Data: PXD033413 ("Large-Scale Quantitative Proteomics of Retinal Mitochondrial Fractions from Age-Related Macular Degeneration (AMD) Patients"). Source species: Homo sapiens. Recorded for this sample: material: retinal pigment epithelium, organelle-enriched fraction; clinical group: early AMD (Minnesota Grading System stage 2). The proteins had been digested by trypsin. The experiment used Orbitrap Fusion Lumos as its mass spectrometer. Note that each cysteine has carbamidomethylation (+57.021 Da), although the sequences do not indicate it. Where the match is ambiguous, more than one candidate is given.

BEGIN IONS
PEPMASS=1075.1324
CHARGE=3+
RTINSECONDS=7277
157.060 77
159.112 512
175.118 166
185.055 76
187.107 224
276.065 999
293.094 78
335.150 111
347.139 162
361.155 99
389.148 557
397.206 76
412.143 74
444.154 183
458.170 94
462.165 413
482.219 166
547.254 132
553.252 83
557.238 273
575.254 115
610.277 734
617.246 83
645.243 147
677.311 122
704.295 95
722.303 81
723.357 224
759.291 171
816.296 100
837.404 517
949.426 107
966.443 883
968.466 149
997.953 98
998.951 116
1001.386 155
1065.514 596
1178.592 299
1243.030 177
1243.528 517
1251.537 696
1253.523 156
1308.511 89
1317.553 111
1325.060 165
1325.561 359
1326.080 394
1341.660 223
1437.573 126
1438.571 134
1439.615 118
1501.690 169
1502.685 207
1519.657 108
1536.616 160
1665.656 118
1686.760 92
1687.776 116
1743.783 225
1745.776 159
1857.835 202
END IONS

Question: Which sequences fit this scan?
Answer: SVCDLFPSYCHNGGQCYLVENIGAFCR, very strong, 99%

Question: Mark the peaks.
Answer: 159.112 -> a2; 175.118 -> y1; 187.107 -> b2; 276.065 -> int. CD; 335.150 -> y2; 347.139 -> b3; 389.148 -> int. CDL; 444.154 -> b4-H2O; 462.165 -> b4; 482.219 -> y3; 547.254 -> a5; 553.252 -> y4; 557.238 -> b5-H2O; 575.254 -> b5; 610.277 -> y5; 645.243 -> int. PSYCH; 704.295 -> b6-H2O; 723.357 -> y6; 759.291 -> int. PSYCHN; 837.404 -> y7; 949.426 -> y8-NH3; 966.443 -> y8; 997.953 -> y17++; 1065.514 -> y9; 1178.592 -> y10; 1243.030 -> y21-NH3++; 1251.537 -> y21++; 1325.060 -> y22++; 1325.561 -> y22++ iso1; 1341.660 -> y11; 1501.690 -> y12; 1502.685 -> y12 iso1; 1686.760 -> y14; 1687.776 -> y14 iso1; 1743.783 -> y15; 1857.835 -> y16

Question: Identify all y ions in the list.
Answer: y1, y2, y3, y4, y5, y6, y7, y8, y9, y10, y11, y12, y14, y15, y16, y17, y21 and y22.

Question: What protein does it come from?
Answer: Chondroitin sulfate proteoglycan 5 (CSPG5, O95196), residues 372 to 398.

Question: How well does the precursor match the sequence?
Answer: The mass error is -0.8 ppm, as the calculated m/z is 1075.1333.

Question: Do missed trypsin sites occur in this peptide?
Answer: There are none.